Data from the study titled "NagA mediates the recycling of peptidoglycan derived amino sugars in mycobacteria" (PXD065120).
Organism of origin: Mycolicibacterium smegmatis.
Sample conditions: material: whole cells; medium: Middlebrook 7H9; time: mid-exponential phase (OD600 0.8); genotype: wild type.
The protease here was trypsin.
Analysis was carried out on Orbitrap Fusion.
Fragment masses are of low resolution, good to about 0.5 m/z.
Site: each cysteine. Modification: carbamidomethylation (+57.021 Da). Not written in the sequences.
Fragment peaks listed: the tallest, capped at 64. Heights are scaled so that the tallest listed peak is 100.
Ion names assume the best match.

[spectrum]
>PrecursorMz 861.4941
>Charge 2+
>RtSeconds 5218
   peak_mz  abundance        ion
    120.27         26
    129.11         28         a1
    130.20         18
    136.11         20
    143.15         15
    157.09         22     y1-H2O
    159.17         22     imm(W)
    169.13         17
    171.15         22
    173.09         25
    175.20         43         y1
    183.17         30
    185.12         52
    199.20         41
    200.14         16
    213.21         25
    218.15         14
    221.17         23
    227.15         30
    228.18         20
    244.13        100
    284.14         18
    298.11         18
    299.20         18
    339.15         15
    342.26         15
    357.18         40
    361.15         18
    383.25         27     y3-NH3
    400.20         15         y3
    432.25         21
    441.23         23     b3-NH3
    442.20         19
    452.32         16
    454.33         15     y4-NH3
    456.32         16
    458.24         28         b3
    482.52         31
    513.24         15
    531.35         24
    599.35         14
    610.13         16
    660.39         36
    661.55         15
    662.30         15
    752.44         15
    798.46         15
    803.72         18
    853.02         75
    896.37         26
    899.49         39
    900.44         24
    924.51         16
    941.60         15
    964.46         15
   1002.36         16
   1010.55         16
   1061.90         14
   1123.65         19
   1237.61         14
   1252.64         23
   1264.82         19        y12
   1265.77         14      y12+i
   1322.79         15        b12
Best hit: RWDAVIAVNLLAPQR (0.90)
Modifications: none | Bonds covered: 3 of 14 | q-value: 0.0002 | Source protein: 3-oxoacyl-acyl-carrier protein reductase FabG4 (fabG4, I7G1P3) | Residues: 307-321 | Observed mass: 1720.974 Da | Order taken from the database: R1-D3, A4-A12, P13-Q14